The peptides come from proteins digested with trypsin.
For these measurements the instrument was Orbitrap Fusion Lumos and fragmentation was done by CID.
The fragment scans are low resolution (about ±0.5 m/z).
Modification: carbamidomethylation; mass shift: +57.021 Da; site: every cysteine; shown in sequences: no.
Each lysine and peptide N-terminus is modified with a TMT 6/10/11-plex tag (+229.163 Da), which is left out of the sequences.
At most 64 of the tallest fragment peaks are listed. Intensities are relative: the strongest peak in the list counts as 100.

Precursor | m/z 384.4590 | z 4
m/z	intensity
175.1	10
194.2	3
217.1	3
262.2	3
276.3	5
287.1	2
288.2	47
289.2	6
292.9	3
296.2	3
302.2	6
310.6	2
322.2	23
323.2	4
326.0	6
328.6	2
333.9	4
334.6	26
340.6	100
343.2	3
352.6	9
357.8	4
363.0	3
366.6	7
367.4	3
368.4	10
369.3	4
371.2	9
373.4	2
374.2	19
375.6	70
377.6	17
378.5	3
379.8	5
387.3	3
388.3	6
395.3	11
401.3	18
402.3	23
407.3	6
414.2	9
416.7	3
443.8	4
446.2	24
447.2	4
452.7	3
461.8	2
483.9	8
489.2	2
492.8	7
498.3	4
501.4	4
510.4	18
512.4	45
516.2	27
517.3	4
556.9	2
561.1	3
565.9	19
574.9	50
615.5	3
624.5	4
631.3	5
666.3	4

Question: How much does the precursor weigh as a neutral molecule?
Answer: Taking the proton mass 1.00728 off the m/z and then multiplying by 4 gives 1533.807 Da.

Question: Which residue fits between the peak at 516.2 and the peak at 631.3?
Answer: The spacing of 115.1 matches aspartate (D), whose residue mass is 115.0.

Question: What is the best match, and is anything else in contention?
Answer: IAHDHTDEVIR (99%)

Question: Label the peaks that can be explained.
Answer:
mz,ion
175.1,y1
288.2,y2
387.3,y3
516.2,y4
631.3,y5
343.2,b1
414.2,b2
666.3,b4
402.3,b5(2+)
510.4,b7(2+)
340.6,b7(3+)
574.9,b8(2+)
565.9,b8-18(2+)
517.3,y4+i

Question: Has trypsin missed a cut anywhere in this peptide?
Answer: Missed cleavages: none.

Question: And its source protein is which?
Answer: Cytochrome P450 4B1 (Cyp4b1, P15129), residues 252 to 262.

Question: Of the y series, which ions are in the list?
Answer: y1, y2, y3, y4 and y5.